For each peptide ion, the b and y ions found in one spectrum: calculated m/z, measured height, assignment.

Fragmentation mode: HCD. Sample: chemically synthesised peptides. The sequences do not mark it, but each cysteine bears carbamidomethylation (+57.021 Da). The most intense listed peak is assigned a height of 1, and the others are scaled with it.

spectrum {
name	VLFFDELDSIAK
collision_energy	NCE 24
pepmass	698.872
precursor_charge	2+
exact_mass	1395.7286
m/z (Th), I, annotation
147.113, 0.04, y1
213.160, 0.59, b2
218.150, 0.11, y2
331.234, 0.02, y3
360.228, 0.23, b3
418.266, 0.05, y4
507.297, 0.04, b4
519.261, 0.02, y9(2+)
533.293, 0.08, y5
592.795, 0.52, y10(2+)
622.324, 0.04, b5
646.377, 0.07, y6
649.337, 0.07, y11(2+)
751.366, 0.03, b6
775.420, 0.11, y7
864.450, 0.02, b7
890.447, 0.43, y8
979.477, 0.03, b8
1037.515, 0.58, y9
1066.509, 0.01, b9
1179.593, 0.01, b10
1184.583, 1.00, y10
1250.630, 0.01, b11
1297.667, 0.06, y11
}

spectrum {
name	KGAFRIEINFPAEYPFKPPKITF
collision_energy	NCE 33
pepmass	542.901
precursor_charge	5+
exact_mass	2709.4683
m/z (Th), I, annotation
166.086, 0.12, y1
186.124, 0.02, b2
267.134, 0.22, y2
280.669, 0.02, b5(2+)
337.211, 0.02, b6(2+)
351.713, 0.09, y6(2+)
358.883, 0.04, y9(3+)
380.218, 0.02, y3
401.732, 0.24, b7(2+)
415.760, 0.02, y7(2+)
458.274, 0.25, b8(2+)
512.282, 0.11, y13(3+)
515.296, 1.00, b9(2+)
537.821, 0.20, y9(2+)
588.830, 0.31, b10(2+)
605.366, 0.04, y5
619.353, 0.07, y10(2+)
637.356, 0.01, b11(2+)
672.875, 0.04, b12(2+)
683.874, 0.03, y11(2+)
702.419, 0.29, y6
719.392, 0.05, y12(2+)
737.396, 0.03, b13(2+)
767.919, 0.12, y13(2+)
802.457, 0.03, b7
830.513, 0.04, y7
915.541, 0.02, b8
977.582, 0.01, y8
1029.584, 0.03, b9
1074.635, 0.07, y9
}

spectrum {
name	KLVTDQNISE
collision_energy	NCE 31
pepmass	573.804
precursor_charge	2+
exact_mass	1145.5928
m/z (Th), I, annotation
148.060, 0.71, y1
235.092, 1.00, y2
242.186, 0.05, b2
341.255, 0.21, b3
343.198, 0.03, b6(2+)
348.177, 0.03, y3
400.219, 0.13, b7(2+)
442.302, 0.06, b4
500.277, 0.12, b9(2+)
557.329, 0.08, b5
685.388, 0.16, b6
799.431, 0.72, b7
912.515, 0.43, b8
999.547, 0.10, b9
}

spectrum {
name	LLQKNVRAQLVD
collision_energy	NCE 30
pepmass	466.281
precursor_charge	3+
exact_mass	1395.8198
m/z (Th), I, annotation
134.045, 0.51, y1
227.175, 0.16, b2
233.113, 0.08, y2
355.234, 0.09, b3
426.774, 0.02, b7(2+)
462.293, 0.03, b8(2+)
483.329, 0.01, b4
526.322, 1.00, b9(2+)
582.864, 0.77, b10(2+)
585.833, 0.03, y10(2+)
632.398, 0.07, b11(2+)
852.541, 0.01, b7
1051.637, 0.05, b9
1164.721, 0.02, b10
}

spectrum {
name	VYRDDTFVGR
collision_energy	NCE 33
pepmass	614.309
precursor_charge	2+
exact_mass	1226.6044
m/z (Th), I, annotation
175.119, 0.51, y1
232.140, 0.09, y2
331.209, 0.07, y3
419.240, 0.07, b3
534.267, 0.69, b4
579.325, 1.00, y5
649.294, 0.93, b5
694.352, 0.74, y6
750.342, 0.34, b6
897.410, 0.41, b7
996.479, 0.22, b8
1053.500, 0.22, b9
}

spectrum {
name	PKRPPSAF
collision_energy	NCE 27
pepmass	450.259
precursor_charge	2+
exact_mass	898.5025
m/z (Th), I, annotation
166.086, 0.65, y1
226.155, 0.14, b2
237.123, 0.21, y2
288.684, 0.08, b5(2+)
332.200, 0.20, b6(2+)
367.719, 1.00, b7(2+)
382.256, 0.31, b3
401.732, 0.14, y7(2+)
421.208, 0.05, y4
479.309, 0.03, b4
518.261, 0.42, y5
576.362, 0.03, b5
663.394, 0.12, b6
674.362, 0.75, y6
734.431, 0.69, b7
802.457, 0.74, y7
}

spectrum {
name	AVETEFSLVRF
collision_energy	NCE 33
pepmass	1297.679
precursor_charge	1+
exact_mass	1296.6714
m/z (Th), I, annotation
171.113, 0.23, b2
300.155, 0.23, b3
322.187, 0.20, y2
401.203, 0.23, b4
421.256, 0.13, y3
530.246, 0.37, b5
534.340, 0.13, y4
621.372, 0.27, y5
677.314, 0.23, b6
764.346, 0.30, b7
768.440, 0.97, y6
877.430, 0.10, b8
897.483, 0.13, y7
976.499, 0.07, b9
998.531, 1.00, y8
1127.573, 0.07, y9
1132.600, 0.53, b10
}

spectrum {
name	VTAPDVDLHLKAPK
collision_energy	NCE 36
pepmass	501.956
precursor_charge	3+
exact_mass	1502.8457
m/z (Th), I, annotation
147.113, 0.32, y1
201.123, 0.42, b2
244.166, 1.00, y2
315.203, 0.36, y3
347.224, 0.13, y6(2+)
403.766, 0.13, y7(2+)
443.298, 0.22, y4
461.279, 0.05, y8(2+)
510.814, 0.24, y9(2+)
556.382, 0.25, y5
568.327, 0.26, y10(2+)
583.309, 0.02, b6
616.854, 0.84, y11(2+)
652.372, 0.17, y12(2+)
806.525, 0.19, y7
921.552, 0.27, y8
1020.620, 0.11, y9
1135.647, 0.18, y10
1232.700, 0.08, y11
}

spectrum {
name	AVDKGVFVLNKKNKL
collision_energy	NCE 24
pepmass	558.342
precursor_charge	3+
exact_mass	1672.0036
m/z (Th), I, annotation
552.350, 1.00, y9(2+)
630.395, 0.50, y11(2+)
751.956, 1.00, y13(2+)
}

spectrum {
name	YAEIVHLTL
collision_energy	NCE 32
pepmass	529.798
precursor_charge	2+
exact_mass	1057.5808
m/z (Th), I, annotation
132.102, 0.21, y1
233.150, 0.21, y2
235.108, 1.00, b2
346.234, 0.02, y3
357.184, 0.12, b6(2+)
364.150, 0.35, b3
413.727, 0.03, b7(2+)
477.234, 0.08, b4
483.293, 0.58, y4
576.303, 0.06, b5
582.361, 0.28, y5
695.445, 0.20, y6
713.362, 0.16, b6
824.488, 0.57, y7
826.446, 0.07, b7
895.525, 0.41, y8
927.493, 0.02, b8
}

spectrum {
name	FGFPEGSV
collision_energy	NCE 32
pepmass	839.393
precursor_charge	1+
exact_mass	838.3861
m/z (Th), I, annotation
118.086, 0.01, y1
205.097, 0.04, b2
205.118, 0.02, y2
262.140, 0.02, y3
352.166, 0.06, b3
391.182, 0.04, y4
449.218, 0.03, b4
488.235, 1.00, y5
578.261, 0.03, b5
635.304, 0.11, y6
722.314, 0.01, b7
}

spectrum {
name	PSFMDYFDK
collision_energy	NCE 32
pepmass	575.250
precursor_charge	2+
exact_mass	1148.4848
m/z (Th), I, annotation
147.113, 0.24, y1
185.092, 0.46, b2
262.140, 0.27, y2
332.160, 0.15, b3
409.208, 0.28, y3
463.201, 0.02, b4
572.271, 0.35, y4
578.228, 0.14, b5
687.298, 0.25, y5
741.291, 0.03, b6
818.339, 0.38, y6
965.407, 0.60, y7
1003.387, 0.03, b8
1052.439, 1.00, y8
}

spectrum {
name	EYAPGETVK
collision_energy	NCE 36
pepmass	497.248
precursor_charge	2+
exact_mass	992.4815
m/z (Th), I, annotation
147.113, 0.16, y1
246.181, 0.07, y2
293.113, 0.15, b2
315.676, 0.72, y6(2+)
347.229, 0.17, y3
476.271, 0.06, y4
533.293, 0.43, y5
630.346, 1.00, y6
701.383, 0.27, y7
864.446, 0.01, y8
}